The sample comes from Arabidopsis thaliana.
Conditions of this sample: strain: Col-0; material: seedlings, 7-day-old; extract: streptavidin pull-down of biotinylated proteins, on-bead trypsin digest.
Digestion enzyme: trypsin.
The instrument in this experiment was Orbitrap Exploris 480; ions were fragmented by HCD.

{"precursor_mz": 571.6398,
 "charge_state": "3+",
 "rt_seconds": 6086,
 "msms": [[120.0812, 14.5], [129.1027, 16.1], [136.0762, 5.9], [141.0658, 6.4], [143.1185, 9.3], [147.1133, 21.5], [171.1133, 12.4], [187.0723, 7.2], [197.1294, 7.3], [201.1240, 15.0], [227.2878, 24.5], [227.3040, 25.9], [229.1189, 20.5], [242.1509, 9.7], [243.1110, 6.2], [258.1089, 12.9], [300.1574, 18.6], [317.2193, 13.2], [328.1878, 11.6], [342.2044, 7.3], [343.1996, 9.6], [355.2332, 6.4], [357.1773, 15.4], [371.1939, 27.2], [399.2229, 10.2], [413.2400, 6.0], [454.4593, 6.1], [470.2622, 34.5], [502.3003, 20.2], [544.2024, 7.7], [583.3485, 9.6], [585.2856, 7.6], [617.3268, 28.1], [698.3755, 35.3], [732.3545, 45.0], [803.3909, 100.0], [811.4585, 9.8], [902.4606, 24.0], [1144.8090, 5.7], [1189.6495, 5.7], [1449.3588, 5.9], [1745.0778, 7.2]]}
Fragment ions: 147.1133 y1 | 317.2193 y3 | 502.3003 y5 | 617.3268 y6 | 732.3545 y7 | 803.3909 y8 | 902.4606 y9 | 229.1189 b2 | 300.1574 b3 | 371.1939 b4 | 470.2622 b5 | 583.3485 b6 | 698.3755 b7 | 811.4585 b8 | 129.1027 y1-H2O | 201.1240 a2 | 343.1996 a4 | 143.1185 internal AV-CO | 171.1133 internal AV | 187.0723 internal DA | 242.1509 internal AAV | 243.1110 internal GQG | 258.1089 internal DAA | 328.1878 internal VLD | 342.2044 internal LDL | 355.2332 internal AAVL | 357.1773 internal DAAV | 399.2229 internal AVLD
Top hit: LDAAVLDLVADDGQGIK
Match confidence: confident, 99%
Modified residues: none | Theoretical neutral mass: 1711.8992 Da | Matched intensity: 80% | Bond coverage: 13 of 16 | Observed mass: 1711.898 Da | Residues whose order the peaks leave open: L1-D2, G13-Q14, G15-I16